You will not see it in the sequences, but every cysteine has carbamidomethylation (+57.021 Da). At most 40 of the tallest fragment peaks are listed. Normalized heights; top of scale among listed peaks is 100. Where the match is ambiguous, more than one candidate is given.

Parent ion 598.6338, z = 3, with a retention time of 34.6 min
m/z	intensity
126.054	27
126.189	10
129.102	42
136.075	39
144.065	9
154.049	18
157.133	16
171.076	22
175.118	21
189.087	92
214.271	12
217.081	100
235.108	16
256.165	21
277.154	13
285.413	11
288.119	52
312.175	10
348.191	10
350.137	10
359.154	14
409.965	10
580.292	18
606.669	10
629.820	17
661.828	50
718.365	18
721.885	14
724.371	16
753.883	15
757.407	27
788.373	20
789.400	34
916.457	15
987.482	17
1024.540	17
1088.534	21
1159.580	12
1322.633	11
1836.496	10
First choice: SEAAIYATAKDTLM[+15.9949]HR 99%
Formula: C76H124N22O26S
Mass error: +1.0 ppm
Cleavages seen: 11 of 15
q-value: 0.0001
Taxon: Aspergillus brasiliensis
Residues the ladder does not order: S1-E2, D11-M14
Fragment annotation: 136.075 Imm-Y | 175.118 y1 | 189.087 a2 | 217.081 b2 | 256.165 int(AAI) | 277.154 int(IY) | 288.119 b3 | 312.175 y2 | 348.191 int(AIY) | 359.154 b4 | 580.292 y10²⁺ | 661.828 y11²⁺ | 718.365 y12²⁺ | 721.885 y13-CH4SO²⁺ | 724.371 y6-CH4SO | 753.883 y13²⁺ | 757.407 y14-CH4SO²⁺ | 788.373 y6 | 789.400 y14²⁺ | 916.457 y7 | 987.482 y8 | 1024.540 y9-CH4SO | 1088.534 y9 | 1159.580 y10 | 1322.633 y11

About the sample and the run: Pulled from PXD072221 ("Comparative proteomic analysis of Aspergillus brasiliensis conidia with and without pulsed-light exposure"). The sample originates from Aspergillus brasiliensis CBS 101740. Shotgun proteomics compared Aspergillus brasiliensis conidia exposed to a high-fluence pulsed-light treatment (xenon lamp) with untreated conidia, to assess molecular alterations such as oxidative damage. Four biological replicates per condition, label-free. Sample conditions: strain: CBS 101740; material: conidia; treatment: pulsed light; dose: 1.24 J/cm2. Protein digestion was performed with trypsin. Data acquired on Q Exactive HF.